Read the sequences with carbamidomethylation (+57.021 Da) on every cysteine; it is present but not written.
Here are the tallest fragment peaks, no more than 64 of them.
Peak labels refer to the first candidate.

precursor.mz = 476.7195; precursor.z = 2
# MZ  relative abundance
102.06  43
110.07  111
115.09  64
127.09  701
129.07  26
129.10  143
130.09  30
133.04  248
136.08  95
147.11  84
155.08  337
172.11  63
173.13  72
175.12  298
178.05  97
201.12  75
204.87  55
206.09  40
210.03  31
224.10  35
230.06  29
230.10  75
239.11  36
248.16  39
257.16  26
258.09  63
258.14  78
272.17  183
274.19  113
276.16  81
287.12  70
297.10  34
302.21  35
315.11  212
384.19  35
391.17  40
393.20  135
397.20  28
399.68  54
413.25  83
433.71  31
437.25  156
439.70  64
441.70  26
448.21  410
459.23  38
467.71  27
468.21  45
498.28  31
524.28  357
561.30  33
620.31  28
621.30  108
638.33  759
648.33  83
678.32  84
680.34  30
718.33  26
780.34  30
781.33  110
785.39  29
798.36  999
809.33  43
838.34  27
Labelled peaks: a2 at 127.09; immonium C(cam) at 133.04; immonium Y at 136.08; b2 at 155.08; y1 at 175.12; PC-CO internal at 230.10; y2-NH3 at 257.16; PC internal at 258.09; y2 at 274.19; a3 at 287.12; b3-H2O at 297.10; b3 at 315.11; y6-NH3++ at 391.17; y6++ at 399.68; y3 at 437.25; y7-NH3++ at 439.70; y7++ at 448.21; precursor-H2O++ at 467.71; precursor-NH3++ at 468.21; y4 at 524.28; y5-H2O at 620.31; y5-NH3 at 621.30; y5 at 638.33; y6-H2O at 780.34; y6-NH3 at 781.33; y6 at 798.36
Likeliest peptide: GPCNSYVR (very high)
Formula: C39H61N13O13S
Mass error: +1.3 ppm
Explained intensity: 71%
Bond coverage: 7 of 7
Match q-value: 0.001
Precursor neutral mass: 951.424 Da
Specificity: one end was not made by the enzyme
Order taken from the database: none

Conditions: Source organism: Homo sapiens. Sample conditions: strain: NB4; material: cells; genotype: BirA* ligase only (control); extract: neutravidin pulldown of biotinylated proteins; method: BioID, label-free DDA, Q Exactive HF-X. The digest was prepared with trypsin. How were the ions fragmented? By HCD.